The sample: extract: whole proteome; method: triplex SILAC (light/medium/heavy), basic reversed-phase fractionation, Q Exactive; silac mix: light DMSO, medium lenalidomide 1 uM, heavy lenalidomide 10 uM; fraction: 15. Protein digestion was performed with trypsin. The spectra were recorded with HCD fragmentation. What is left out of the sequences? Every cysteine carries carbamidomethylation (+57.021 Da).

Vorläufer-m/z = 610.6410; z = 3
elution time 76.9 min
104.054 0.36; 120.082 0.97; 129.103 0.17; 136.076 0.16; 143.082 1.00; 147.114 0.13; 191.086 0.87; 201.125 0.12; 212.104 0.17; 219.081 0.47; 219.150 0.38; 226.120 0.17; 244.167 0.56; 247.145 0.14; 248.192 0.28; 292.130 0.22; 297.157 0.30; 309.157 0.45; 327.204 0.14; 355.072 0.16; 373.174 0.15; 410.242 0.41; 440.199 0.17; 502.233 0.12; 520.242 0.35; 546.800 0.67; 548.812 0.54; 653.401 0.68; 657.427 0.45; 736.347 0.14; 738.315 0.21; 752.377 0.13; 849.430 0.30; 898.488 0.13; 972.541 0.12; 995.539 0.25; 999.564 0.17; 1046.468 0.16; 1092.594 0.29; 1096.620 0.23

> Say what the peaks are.
147.114 [y1 +K], 244.167 [y2 +P], 653.401 [y6], 327.204 [y6++], 898.488 [y8 +NM], 995.539 [y9 +P], 1092.594 [y10 +P], 546.800 [y10++], 219.081 [b2 +SM], 738.315 [b7], 1046.468 [b10 +PPN], 129.103 [y1-H2O], 191.086 [a2], 201.125 [int. SL], 212.104 [int. PN], 226.120 [int. PQ], 292.130 [int. FGS], 297.157 [int. PQA], 309.157 [int. PPN], 373.174 [int. GSLD], 410.242 [int. PQAL], 440.199 [int. PPNM], 104.054 [M immonium], 120.082 [F immonium]

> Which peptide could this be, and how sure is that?
SMFGSLDPPNMPQALPK, 99%